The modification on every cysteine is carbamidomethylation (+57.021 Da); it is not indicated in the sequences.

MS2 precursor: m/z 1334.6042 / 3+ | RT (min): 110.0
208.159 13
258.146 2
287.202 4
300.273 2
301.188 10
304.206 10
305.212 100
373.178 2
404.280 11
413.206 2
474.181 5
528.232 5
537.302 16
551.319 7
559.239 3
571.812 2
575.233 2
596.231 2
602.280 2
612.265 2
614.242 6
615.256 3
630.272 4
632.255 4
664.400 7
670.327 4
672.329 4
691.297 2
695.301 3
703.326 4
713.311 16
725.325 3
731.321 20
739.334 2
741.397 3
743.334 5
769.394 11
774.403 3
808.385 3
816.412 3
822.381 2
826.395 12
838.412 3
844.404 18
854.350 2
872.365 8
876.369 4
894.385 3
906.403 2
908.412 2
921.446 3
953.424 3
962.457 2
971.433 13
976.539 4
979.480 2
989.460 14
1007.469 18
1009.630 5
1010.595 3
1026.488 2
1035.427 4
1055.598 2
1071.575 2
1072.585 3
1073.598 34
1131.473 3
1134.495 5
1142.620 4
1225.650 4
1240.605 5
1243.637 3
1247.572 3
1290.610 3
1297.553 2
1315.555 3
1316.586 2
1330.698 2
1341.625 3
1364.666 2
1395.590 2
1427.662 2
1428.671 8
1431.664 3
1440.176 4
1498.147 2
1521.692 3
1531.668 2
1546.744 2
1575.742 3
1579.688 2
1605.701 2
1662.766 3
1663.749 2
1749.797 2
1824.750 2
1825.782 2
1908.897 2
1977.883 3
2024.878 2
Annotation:
208.16  y(2) +GK(+4)
305.21  y(3) +P
404.28  y(4) +V
551.32  y(5) +M(ox)
664.40  y(6) +L
976.54  y(9) +PSQ
1073.60  y(10) +P
537.30  y(10)^2
1240.61  y(11) +S(ph)
1341.63  y(12) +T
1428.67  y(13) +S
1575.74  y(14) +F
1662.77  y(15) +S
2024.88  y(18) +CTT
1498.15  y(27)^2
1579.69  y(28)^2 +Y
474.18  b(5)
575.23  b(6) +T
632.26  b(7) +G
731.32  b(8) +V
844.40  b(9) +I
1007.47  b(10) +Y
1290.61  b(13) +PSV
1749.80  b(17)
1977.88  b(19) +EV
287.20  y(3)-H2O
1055.60  y(10)-H2O
1142.62  y(11)-H3PO4
571.81  y(11)-H3PO4^2
1330.70  y(13)-H3PO4
614.24  b(7)-H2O
713.31  b(8)-H2O
826.40  b(9)-H2O
989.46  b(10)-H2O
703.33  a(8)
816.41  a(9)
258.15  internal-TGV
413.21  internal-PSVE
528.23  internal-PSVED
670.33  internal-PPSQLM(ox)
Call: TAGEDTGVIYPSVEDSQEVCTTSFSTS(ph)PPSQLM(ox)VPGK(+4) 0.98
Calculated monoisotopic mass: 4000.7785 Da
Mass error: +3.1 ppm
Intensity explained: 65%
Bond coverage: 21 of 36
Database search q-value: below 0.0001
Observed mass: 4000.791 Da
Stretches of unproven order: T1-D5, P11-V13, E14-Q17, E18-V19, C20-T22, P29-Q31, G36-K37

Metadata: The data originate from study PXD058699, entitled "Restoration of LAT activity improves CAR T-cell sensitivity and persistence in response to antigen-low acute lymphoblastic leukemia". Organism: Homo sapiens. The sample: strain: Jurkat (CD22BBz CAR clone) co-incubated with NALM6; material: cells; time: 15 min co-incubation; extract: phosphopeptides (TiO2 and Fe-NTA enrichment); fraction: high pH fraction 5. Enzyme: trypsin. Acquisition details: instrument Q Exactive HF-X, fragmentation HCD.